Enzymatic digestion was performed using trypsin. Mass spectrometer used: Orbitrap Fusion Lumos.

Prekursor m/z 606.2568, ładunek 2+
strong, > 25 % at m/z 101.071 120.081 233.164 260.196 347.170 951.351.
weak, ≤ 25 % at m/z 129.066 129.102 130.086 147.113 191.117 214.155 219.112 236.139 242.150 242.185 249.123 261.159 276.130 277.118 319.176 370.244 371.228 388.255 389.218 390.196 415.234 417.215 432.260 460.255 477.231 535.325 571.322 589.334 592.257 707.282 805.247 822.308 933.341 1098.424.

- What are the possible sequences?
  LFEDDDSNEK (almost certain)

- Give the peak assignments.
  951.351 -> y8, 233.164 -> a2, 120.081 -> Imm-F, 822.308 -> b7, 1098.424 -> y9, 933.341 -> y8-H2O, 261.159 -> b2, 147.113 -> y1, 477.231 -> y4, 707.282 -> y6, 129.102 -> y1-H2O, 592.257 -> y5, 277.118 -> int. FE, 249.123 -> int. FE-CO, 390.196 -> b3, 130.086 -> y1-NH3

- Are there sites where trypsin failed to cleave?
  The peptide contains none.

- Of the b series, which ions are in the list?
  b2, b3 and b7.